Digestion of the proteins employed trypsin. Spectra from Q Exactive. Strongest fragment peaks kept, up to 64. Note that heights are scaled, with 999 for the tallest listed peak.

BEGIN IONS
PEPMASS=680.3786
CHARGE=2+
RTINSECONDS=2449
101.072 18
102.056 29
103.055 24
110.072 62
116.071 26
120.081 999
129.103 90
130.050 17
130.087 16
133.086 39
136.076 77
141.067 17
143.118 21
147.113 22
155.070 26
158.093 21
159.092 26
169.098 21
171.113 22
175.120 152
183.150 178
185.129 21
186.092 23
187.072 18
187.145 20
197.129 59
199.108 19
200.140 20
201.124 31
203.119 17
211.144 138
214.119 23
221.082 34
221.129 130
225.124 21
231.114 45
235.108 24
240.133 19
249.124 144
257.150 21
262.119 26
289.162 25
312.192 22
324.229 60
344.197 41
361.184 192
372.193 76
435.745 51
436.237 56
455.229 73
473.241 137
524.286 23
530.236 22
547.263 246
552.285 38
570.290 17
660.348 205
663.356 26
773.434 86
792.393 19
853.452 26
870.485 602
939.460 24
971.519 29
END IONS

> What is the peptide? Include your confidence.
QLFTPLLWGER (99%)

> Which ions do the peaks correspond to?
101.072	a1
102.056	immonium E
120.081	immonium F
158.093	y1-17
159.092	immonium W
171.113	int(TP-28)
175.120	y1
183.150	int(PL-28)
187.072	int(GE)
199.108	int(TP)
211.144	int(PL)
221.129	int(FT-28)
225.124	b2-17
231.114	int(FT-18)
249.124	int(FT)
312.192	int(TPL)
324.229	int(PLL)
361.184	y3
372.193	b3-17
435.745	y7^2
473.241	b4-17
530.236	y4-17
547.263	y4
570.290	b5-17
660.348	y5
773.434	y6
853.452	y7-17
870.485	y7

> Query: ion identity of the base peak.
At m/z 120.081 the ion is immonium F, which denotes the immonium ion of phenylalanine.

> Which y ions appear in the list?
y1, y3, y4, y5, y6 and y7.

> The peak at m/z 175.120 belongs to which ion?
The peak at m/z 175.120 is the ion y1, which here means the last residue (R), charge 1+.

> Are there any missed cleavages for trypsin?
Missed cleavages: none.